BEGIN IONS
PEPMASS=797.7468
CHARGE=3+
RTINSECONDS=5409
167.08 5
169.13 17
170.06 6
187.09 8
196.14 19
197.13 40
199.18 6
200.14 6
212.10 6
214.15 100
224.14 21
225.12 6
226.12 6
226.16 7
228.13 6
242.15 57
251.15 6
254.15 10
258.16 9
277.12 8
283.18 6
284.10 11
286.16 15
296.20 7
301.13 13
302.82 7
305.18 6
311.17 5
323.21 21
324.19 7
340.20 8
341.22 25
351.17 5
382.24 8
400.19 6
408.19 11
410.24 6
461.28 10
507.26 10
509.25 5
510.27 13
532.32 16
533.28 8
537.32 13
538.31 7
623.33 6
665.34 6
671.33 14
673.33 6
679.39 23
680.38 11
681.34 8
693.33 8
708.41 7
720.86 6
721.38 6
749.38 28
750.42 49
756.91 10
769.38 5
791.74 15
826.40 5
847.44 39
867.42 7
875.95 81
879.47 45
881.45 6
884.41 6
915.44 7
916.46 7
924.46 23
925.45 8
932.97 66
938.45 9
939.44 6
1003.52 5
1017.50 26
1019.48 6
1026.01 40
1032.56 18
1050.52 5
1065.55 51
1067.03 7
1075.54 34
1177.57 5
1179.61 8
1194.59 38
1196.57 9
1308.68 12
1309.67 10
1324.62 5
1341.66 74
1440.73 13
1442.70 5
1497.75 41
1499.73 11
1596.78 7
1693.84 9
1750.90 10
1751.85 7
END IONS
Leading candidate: QIVWNGPVGVFEWEAFARGTK
Posterior probability: 99%
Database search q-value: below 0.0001
Precursor neutral mass: 2390.219 Da
Stretches of unproven order: Q1-I2, P7-V8, G19-K21
Annotation: PV-CO internal = 169.13 | PV internal = 197.13 | a2 = 214.15 | b2-H2O = 224.14 | b2-NH3 = 225.12 | b2 = 242.15 | GPV internal = 254.15 | VW-CO internal = 258.16 | FE internal = 277.12 | VW internal = 286.16 | WN internal = 301.13 | y3 = 305.18 | GPVG internal = 311.17 | b3-H2O = 323.21 | b3-NH3 = 324.19 | y6²⁺ = 340.20 | b3 = 341.22 | VWN internal = 400.19 | y4 = 461.28 | b4-NH3 = 510.27 | y5 = 532.32 | y9²⁺ = 533.28 | b5-H2O = 623.33 | y11²⁺ = 671.33 | y6 = 679.39 | b6-NH3 = 681.34 | y12²⁺ = 720.86 | y13²⁺ = 749.38 | y7 = 750.42 | p-H2O³⁺ = 791.74 | y15²⁺ = 847.44 | y16²⁺ = 875.95 | y8 = 879.47 | y17-NH3²⁺ = 924.46 | y17²⁺ = 932.97 | y18-NH3²⁺ = 1017.50 | y18²⁺ = 1026.01 | b10-H2O = 1032.56 | y9 = 1065.55 | y19-NH3²⁺ = 1067.03 | y19²⁺ = 1075.54 | y10-NH3 = 1177.57 | y10 = 1194.59 | b12-H2O = 1308.68 | b12-NH3 = 1309.67 | y11-NH3 = 1324.62 | y11 = 1341.66 | y12 = 1440.73 | y13 = 1497.75 | y16 = 1750.90

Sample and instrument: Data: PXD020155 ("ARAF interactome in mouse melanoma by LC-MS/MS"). Source species: Mus musculus. Recorded for this sample: strain: NRAS-mutated mouse melanoma cells; material: cultured melanoma cells; medium: HAM F-12 with 10% fetal bovine serum; extract: anti-ARAF immunoprecipitation, on-bead tryptic digest. Protein digestion was performed with trypsin. Instrument used: Q Exactive HF-X. Fragmentation used: HCD.